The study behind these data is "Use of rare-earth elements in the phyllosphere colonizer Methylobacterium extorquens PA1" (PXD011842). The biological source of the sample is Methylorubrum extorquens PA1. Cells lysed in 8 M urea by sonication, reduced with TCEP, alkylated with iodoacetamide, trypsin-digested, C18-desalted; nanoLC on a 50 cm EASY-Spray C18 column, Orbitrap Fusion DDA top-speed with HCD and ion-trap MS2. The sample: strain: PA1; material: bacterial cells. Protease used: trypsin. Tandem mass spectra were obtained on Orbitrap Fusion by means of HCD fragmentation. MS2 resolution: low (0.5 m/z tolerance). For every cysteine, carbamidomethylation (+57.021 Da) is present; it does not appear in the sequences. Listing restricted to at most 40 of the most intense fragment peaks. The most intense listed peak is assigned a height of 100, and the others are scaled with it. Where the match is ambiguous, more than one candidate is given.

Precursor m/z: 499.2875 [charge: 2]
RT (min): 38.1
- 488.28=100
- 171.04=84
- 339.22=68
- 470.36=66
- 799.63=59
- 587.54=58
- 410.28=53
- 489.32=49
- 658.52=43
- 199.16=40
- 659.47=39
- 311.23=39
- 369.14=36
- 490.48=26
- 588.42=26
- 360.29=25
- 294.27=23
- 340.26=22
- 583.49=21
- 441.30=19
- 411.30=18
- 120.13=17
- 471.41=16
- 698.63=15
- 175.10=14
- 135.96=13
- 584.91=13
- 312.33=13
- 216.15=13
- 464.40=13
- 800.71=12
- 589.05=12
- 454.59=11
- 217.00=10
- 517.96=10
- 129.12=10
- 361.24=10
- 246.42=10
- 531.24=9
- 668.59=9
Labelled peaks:
175.10 y1 +R
369.14 y3 +PP
470.36 y4 +T
583.49 y5 +I
698.63 y6 +D
799.63 y7 +T
199.16 b2 +VV
171.04 a2
471.41 y4 M+1
800.71 y7 M+1
Peptide call: VVTDITPPR
Conf.: 0.99
Molecular formula: C44H76N12O14 | Mass error: +0.1 ppm | Share of listed intensity explained: 32% | Cleavages seen: 6 of 8 | Precursor neutral mass: 996.560 Da | Stretches of unproven order: none